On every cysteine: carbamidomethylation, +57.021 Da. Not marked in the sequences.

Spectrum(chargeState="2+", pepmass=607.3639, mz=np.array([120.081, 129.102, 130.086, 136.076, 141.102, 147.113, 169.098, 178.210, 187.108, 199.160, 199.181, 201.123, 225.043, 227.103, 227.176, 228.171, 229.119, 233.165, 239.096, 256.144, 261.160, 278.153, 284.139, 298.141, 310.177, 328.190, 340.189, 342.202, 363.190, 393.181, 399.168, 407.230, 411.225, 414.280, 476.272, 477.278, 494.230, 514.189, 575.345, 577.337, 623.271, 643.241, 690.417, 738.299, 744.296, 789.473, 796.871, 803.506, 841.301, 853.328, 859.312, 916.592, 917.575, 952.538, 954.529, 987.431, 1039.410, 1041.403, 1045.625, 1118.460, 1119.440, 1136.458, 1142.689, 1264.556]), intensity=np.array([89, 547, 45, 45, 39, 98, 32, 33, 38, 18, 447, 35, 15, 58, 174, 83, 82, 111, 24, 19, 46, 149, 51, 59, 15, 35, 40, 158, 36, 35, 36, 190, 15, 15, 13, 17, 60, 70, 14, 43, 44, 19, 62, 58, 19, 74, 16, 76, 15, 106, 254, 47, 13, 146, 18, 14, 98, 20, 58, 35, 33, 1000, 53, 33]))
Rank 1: APEIILGIPYK, high, 99%
Modifications: none
Intensity explained: 26%
Bond coverage: 9 of 10
From protein: non-specific serine/threonine protein kinase (LOC113507561, A0A7E5X157)
Position in protein: 346-356
Organism: Trichoplusia ni
Stretches of unproven order: G7-I8
Assigned peaks: 129.10 y1-H2O+, 407.23 y3+, 147.11 y1+, 803.51 y7+, 690.42 y6+, 298.14 b3+, 1045.63 y9+, 1142.69 y10+, 916.59 y8+, 130.09 y1-NH3+, 136.08 Imm-Y, 577.34 y5+, 141.10 a2+, 169.10 b2+, 411.23 b4+, 310.18 y2+

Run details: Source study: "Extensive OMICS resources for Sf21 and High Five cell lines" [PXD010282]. The study covers Spodoptera frugiperda and Trichoplusia ni. The digesting enzyme was trypsin. Fragment m/z values are singly charged equivalents where a charge could be assigned, and as recorded otherwise.